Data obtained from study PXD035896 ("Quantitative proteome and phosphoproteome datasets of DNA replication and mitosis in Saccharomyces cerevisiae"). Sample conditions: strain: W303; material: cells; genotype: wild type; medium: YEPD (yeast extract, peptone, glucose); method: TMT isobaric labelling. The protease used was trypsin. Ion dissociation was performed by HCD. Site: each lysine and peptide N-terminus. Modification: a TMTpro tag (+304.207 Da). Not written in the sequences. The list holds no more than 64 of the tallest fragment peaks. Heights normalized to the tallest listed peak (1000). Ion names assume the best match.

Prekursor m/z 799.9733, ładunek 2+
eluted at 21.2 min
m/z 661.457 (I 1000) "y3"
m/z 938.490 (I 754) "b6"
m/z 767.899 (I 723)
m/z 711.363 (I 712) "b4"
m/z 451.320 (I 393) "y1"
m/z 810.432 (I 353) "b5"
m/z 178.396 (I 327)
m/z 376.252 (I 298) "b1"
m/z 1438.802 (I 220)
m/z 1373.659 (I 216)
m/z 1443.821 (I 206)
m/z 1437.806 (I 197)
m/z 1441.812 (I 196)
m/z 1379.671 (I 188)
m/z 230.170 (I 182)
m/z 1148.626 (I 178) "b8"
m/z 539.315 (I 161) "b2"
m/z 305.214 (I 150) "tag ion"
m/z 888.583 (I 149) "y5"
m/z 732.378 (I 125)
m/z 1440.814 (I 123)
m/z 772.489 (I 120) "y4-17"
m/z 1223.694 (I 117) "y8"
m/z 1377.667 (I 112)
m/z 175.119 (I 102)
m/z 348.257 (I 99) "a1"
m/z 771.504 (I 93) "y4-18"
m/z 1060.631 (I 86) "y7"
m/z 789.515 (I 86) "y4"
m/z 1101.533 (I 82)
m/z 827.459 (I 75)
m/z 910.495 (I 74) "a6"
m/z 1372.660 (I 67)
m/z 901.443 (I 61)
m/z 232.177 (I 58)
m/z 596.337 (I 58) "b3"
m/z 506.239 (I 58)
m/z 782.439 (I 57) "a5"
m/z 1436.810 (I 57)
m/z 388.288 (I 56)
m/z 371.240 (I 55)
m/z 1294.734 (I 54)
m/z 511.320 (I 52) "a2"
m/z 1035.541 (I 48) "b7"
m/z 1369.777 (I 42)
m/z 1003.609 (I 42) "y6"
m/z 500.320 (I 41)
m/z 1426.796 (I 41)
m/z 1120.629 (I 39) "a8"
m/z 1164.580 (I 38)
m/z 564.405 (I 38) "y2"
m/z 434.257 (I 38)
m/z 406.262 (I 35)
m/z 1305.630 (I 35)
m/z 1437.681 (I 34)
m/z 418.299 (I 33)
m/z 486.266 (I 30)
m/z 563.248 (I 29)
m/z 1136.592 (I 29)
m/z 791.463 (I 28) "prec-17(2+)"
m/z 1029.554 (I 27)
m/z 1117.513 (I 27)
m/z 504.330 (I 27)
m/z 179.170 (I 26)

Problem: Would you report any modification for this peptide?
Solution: None.

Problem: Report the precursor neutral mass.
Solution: That works out to 1597.932 Da: (m/z − 1.00728) × 2.

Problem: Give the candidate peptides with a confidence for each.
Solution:
1. AYGDVQPLK (99%)